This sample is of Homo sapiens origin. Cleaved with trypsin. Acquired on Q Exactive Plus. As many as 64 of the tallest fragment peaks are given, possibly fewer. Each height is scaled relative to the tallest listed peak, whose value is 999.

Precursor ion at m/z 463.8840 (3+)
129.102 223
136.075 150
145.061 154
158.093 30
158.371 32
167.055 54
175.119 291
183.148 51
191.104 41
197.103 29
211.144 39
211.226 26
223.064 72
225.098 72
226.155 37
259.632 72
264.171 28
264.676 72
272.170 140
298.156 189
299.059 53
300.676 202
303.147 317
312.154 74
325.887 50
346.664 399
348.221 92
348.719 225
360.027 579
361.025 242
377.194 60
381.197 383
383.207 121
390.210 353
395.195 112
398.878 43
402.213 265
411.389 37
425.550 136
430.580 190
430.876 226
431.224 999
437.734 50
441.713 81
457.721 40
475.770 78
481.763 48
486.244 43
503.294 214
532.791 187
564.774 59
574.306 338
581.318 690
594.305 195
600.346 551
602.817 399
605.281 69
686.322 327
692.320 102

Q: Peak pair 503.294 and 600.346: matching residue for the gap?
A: Taking the difference yields 97.052, in agreement with proline (P), residue mass 97.053.

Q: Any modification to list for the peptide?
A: Yep: phosphorylation on S7.

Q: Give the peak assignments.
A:
y1 175.119
y3 390.210
y4 503.294
y5 600.346
y5²⁺ 300.676
b2 145.061
b5 486.244
b6²⁺ 312.154
y1-NH3 158.093
y8-H3PO4²⁺ 481.763
y10-H3PO4²⁺ 574.306
y11-H3PO4²⁺ 602.817
b6-H2O²⁺ 303.147
b7-H3PO4 692.320
b7-H3PO4²⁺ 346.664
b8-H3PO4²⁺ 395.195
precursor-H3PO4³⁺ 431.224
int(PL-CO) 183.148
int(PL) 211.144

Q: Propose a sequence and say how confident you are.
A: SGGQRHS(ph)PLSQR 99%

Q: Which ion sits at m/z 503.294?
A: That peak, m/z 503.294, is y4: the last 4 residues (LSQR), charge 1+.

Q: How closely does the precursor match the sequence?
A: The deviation from the calculated m/z of 463.8843 is -0.6 ppm.

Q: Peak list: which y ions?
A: y1, y3, y4 and y5.

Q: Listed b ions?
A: b2, b5 and b6.